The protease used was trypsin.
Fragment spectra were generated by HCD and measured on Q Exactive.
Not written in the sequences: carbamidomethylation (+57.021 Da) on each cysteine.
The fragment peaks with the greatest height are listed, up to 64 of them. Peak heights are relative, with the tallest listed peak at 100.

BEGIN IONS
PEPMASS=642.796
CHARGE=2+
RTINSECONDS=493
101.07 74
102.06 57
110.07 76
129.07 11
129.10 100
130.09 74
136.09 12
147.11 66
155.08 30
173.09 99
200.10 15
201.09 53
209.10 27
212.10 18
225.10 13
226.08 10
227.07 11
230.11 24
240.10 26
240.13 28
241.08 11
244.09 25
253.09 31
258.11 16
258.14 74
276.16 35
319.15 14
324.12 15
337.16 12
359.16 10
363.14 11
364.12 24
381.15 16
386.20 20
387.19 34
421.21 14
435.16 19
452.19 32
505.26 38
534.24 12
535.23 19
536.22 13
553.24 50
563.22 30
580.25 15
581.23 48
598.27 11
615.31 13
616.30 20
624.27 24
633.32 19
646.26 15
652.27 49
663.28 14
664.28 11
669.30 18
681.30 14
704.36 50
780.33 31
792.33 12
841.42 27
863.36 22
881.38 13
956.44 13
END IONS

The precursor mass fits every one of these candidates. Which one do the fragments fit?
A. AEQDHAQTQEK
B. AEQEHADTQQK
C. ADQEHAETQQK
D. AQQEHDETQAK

Answer: A
Matched fragment ions of the b and y series: 13 for A, 3 for B, 7 for C and 2 for D.

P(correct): 99%
Annotated peaks: imm Q (101.07) | imm E (102.06) | imm H (110.07) | y1-H2O (129.10) | y1-NH3 (130.09) | y1 (147.11) | a2 (173.09) | internal AQ (200.10) | b2 (201.09) | internal HA (209.10) | internal QT-H2O (212.10) | internal DH-CO (225.10) | internal QT (230.11) | internal EQ-H2O (240.10) | internal QD (244.09) | internal DH (253.09) | internal EQ (258.11) | y2-H2O (258.14) | y2 (276.16) | internal HAQ (337.16) | internal TQE (359.16) | internal QDH (381.15) | y3-H2O (386.20) | y3-NH3 (387.19) | y7 2+ (421.21) | internal QDHA (452.19) | y4 (505.26) | y9-NH3 2+ (534.24) | a5 (553.24) | b5-H2O (563.22) | b5 (581.23) | y10-H2O 2+ (598.27) | y5-H2O (615.31) | y5-NH3 (616.30) | a6 (624.27) | y5 (633.32) | b6 (652.27) | y6 (704.36) | b7 (780.33) | y7 (841.42) | b8-H2O (863.36) | b8 (881.38) | y8 (956.44)